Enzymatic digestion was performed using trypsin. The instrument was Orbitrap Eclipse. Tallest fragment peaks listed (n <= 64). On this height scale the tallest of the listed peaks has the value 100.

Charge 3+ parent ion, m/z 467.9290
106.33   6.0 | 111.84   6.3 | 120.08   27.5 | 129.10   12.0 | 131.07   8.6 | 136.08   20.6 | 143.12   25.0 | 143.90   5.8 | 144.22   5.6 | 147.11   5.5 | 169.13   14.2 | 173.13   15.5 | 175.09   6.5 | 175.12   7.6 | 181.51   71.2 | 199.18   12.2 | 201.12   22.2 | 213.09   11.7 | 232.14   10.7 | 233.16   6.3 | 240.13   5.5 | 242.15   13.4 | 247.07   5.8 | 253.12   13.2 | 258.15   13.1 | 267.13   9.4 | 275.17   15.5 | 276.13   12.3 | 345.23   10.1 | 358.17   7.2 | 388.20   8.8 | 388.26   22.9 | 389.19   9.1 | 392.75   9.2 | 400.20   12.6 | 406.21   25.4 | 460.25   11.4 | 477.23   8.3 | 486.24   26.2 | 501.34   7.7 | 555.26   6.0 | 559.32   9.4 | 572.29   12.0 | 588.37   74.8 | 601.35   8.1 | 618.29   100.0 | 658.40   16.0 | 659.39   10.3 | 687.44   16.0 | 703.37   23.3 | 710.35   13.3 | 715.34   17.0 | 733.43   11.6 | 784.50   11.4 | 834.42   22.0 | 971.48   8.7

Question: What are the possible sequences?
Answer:
1. KNYPDPVSIIQK (99%)

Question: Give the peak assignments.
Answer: 129.10 is y1-18 | 136.08 is imm(Y) | 147.11 is y1 | 173.13 is int SI-28 | 201.12 is int SI | 213.09 is int PD | 242.15 is int IQ | 258.15 is y2-17 | 275.17 is y2 | 358.17 is b6^2 | 388.20 is b3-18 | 388.26 is y3 | 389.19 is b3-17 | 392.75 is y7^2 | 406.21 is b3 | 486.24 is b4-17 | 501.34 is y4 | 588.37 is y5 | 618.29 is b5 | 687.44 is y6 | 715.34 is b6 | 784.50 is y7

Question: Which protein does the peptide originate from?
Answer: Isoleucine--tRNA ligase, cytoplasmic (IARS1, P41252), residues 606 to 617.

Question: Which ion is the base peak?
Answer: m/z 618.29: b5, the first 5 residues (KNYPD), charge 1+.

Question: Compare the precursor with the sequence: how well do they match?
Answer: The theoretical m/z is 467.9294, which gives an error of -0.9 ppm.